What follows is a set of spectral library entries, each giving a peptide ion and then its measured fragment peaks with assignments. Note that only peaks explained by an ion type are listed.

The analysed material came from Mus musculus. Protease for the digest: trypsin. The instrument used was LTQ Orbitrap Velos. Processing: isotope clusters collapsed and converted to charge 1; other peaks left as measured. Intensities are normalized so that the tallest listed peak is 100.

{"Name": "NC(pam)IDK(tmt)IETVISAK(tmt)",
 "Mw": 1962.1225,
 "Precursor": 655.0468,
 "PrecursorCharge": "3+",
 "peakList": [[1675.042, 16, "y(11)"], [1561.956, 15, "y(10)"], [1199.627, 9, "b(8)-H2O"], [1116.600, 3, "b(7)"], [976.590, 23, "y(7)"], [959.553, 3, "y(7)-NH3"], [874.465, 19, "b(5)"], [857.437, 4, "b(5)-NH3"], [847.545, 33, "y(6)"], [772.477, 5, "y(10)-H2O^2"], [760.424, 4, "int(C(pam)IDK(tmt))"], [746.501, 20, "y(5)"], [723.963, 6, "y(9)^2"], [715.417, 8, "int(DK(tmt)IE)"], [699.464, 4, "int(IDK(tmt)I)"], [647.429, 74, "y(4)"], [586.375, 22, "int(IDK(tmt))"], [558.794, 4, "b(7)^2"], [534.344, 100, "y(3)"], [494.276, 7, "b(6)^2"], [473.291, 9, "int(DK(tmt))"], [447.313, 32, "y(2)"], [402.182, 7, "b(3)"], [376.275, 21, "y(1)"], [289.096, 34, "b(2)"], [261.101, 22, "a(2)"], [230.170, 15, "intact tag"], [201.123, 5, "int(TV)"], [173.129, 4, "int(TV-CO)"]]}
P(correct): 99%

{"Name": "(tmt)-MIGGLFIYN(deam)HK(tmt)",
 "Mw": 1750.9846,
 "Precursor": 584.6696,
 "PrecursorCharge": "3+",
 "peakList": [[1752.010, 19, "p"], [1239.665, 9, "b(9)"], [961.587, 34, "b(7)"], [904.520, 6, "y(5)"], [848.499, 100, "b(6)"], [791.436, 64, "y(4)"], [701.431, 69, "b(5)"], [628.368, 57, "y(3)"], [588.348, 24, "b(4)"], [578.667, 7, "p-H2O^3"], [513.339, 47, "y(2)"], [474.299, 5, "b(2)"], [376.280, 30, "y(1)"], [314.689, 13, "y(3)^2"], [257.173, 25, "y(2)^2"], [230.172, 12, "intact tag"], [136.077, 38, "immonium Y"], [120.082, 66, "immonium F"], [110.072, 17, "immonium H"]]}
P(correct): 99%

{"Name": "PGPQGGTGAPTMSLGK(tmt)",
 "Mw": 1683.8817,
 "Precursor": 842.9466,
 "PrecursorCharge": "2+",
 "peakList": [[1305.728, 20, "y(12)"], [1248.709, 9, "y(11)"], [1191.682, 5, "y(10)"], [1090.631, 19, "y(9)"], [1033.610, 14, "y(8)"], [962.570, 100, "y(7)"], [865.514, 7, "y(6)"], [764.471, 15, "y(5)"], [723.360, 4, "b(9)"], [705.345, 3, "b(9)-H2O"], [695.356, 9, "a(9)"], [634.305, 4, "b(8)-H2O"], [633.424, 34, "y(4)"], [577.284, 5, "b(7)-H2O"], [546.391, 17, "y(3)"], [494.239, 4, "b(6)"], [437.219, 3, "b(5)"], [433.305, 42, "y(2)"], [420.192, 4, "b(5)-NH3"], [417.190, 3, "int(PTMS)"], [380.198, 11, "b(4)"], [376.283, 18, "y(1)"], [352.203, 8, "a(4)"], [340.169, 7, "int(GPQG)"], [283.145, 14, "int(GPQ)"], [252.140, 4, "b(3)"], [230.174, 40, "intact tag"], [226.122, 21, "int(PQ)"], [199.111, 4, "int(PT)"], [198.127, 9, "int(PQ-CO)"], [181.101, 4, "int(PT-H2O)"], [155.084, 28, "b(2)"], [101.073, 8, "immonium Q"]]}
P(correct): 99%

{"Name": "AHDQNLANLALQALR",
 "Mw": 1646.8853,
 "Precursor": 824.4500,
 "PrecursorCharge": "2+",
 "peakList": [[1439.801, 51, "y(13)"], [1324.771, 29, "y(12)"], [1307.748, 11, "y(12)-NH3"], [1196.714, 28, "y(11)"], [1179.691, 3, "y(11)-NH3"], [1082.673, 25, "y(10)"], [969.586, 47, "y(9)"], [898.545, 25, "y(8)"], [784.503, 11, "y(7)"], [679.314, 4, "b(6)"], [671.423, 14, "y(6)"], [600.385, 8, "y(5)"], [583.354, 4, "y(5)-NH3"], [566.237, 5, "b(5)"], [549.206, 6, "b(5)-NH3"], [487.299, 7, "y(4)"], [471.221, 3, "int(DQNL)"], [452.192, 4, "b(4)"], [381.152, 4, "int(HDQ)"], [370.207, 4, "int(ANLA)"], [359.238, 5, "y(3)"], [358.138, 5, "int(DQN)"], [324.131, 38, "b(3)"], [313.188, 7, "int(ALQ)"], [306.121, 10, "b(3)-H2O"], [299.172, 9, "int(NLA)"], [288.204, 4, "y(2)"], [271.174, 8, "y(2)-NH3"], [253.094, 23, "int(HD)"], [244.093, 7, "int(DQ)"], [228.134, 4, "int(NL)"], [209.104, 100, "b(2)"], [200.140, 3, "int(NL-CO)"], [186.087, 3, "int(AN)"], [181.109, 44, "a(2)"], [175.119, 33, "y(1)"], [158.092, 6, "y(1)-NH3"], [110.072, 65, "immonium H"], [101.071, 3, "immonium Q"]]}
P(correct): 99%

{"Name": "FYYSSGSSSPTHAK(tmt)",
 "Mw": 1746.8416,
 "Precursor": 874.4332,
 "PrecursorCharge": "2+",
 "peakList": [[1437.721, 6, "y(12)"], [1274.667, 21, "y(11)"], [1187.632, 14, "y(10)"], [1100.603, 12, "y(9)"], [1043.583, 4, "y(8)"], [956.546, 7, "y(7)"], [869.516, 16, "y(6)"], [782.481, 49, "y(5)"], [719.373, 2, "y(12)^2"], [685.425, 12, "y(4)"], [584.378, 39, "y(3)"], [550.804, 3, "y(9)^2"], [541.800, 2, "y(9)-H2O^2"], [522.296, 2, "y(8)^2"], [478.772, 2, "y(7)^2"], [474.207, 3, "b(3)"], [447.318, 50, "y(2)"], [414.170, 3, "int(YYS)"], [396.158, 3, "int(YYS-H2O)"], [376.279, 29, "y(1)"], [327.137, 3, "int(YY)"], [319.127, 2, "int(SSGS)"], [311.142, 43, "b(2)"], [299.142, 7, "int(YY-CO)"], [283.147, 88, "a(2)"], [251.105, 6, "int(YS)"], [233.094, 3, "int(YS-H2O)"], [232.096, 2, "int(SSG)"], [230.172, 28, "intact tag"], [223.110, 3, "int(YS-CO)"], [214.084, 5, "int(SSG-H2O)"], [209.105, 3, "int(HA)"], [175.073, 2, "int(SS)"], [145.062, 2, "int(SG)"], [136.077, 100, "immonium Y"], [120.082, 42, "immonium F"], [110.072, 12, "immonium H"]]}
P(correct): 90%

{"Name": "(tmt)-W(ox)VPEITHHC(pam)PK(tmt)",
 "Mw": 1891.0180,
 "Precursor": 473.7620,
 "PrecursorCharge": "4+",
 "peakList": [[1361.723, 89, "y(9)"], [1343.714, 1, "y(9)-H2O"], [1264.669, 31, "y(8)"], [1246.657, 13, "y(8)-H2O"], [1135.626, 27, "y(7)"], [1022.543, 21, "y(6)"], [921.495, 10, "y(5)"], [784.436, 19, "y(4)"], [757.411, 24, "b(4)"], [715.352, 3, "int(PEITHH)"], [710.358, 2, "b(9)^2"], [672.857, 3, "y(9)-NH3^2"], [647.376, 18, "y(3)"], [578.294, 3, "int(PEITH)"], [531.314, 86, "b(2)"], [503.320, 21, "a(2)"], [432.246, 100, "b(1)"], [404.250, 14, "a(1)"], [376.277, 9, "y(1)"], [376.173, 4, "int(THH)"], [341.522, 4, "y(6)^3"], [324.194, 3, "y(3)^2"], [312.113, 3, "int(HC(pam))"], [237.168, 8, "y(2)^2"], [230.171, 6, "intact tag"], [227.103, 12, "int(PE)"], [199.108, 6, "int(PE-CO)"], [110.072, 16, "immonium H"]]}
P(correct): 90%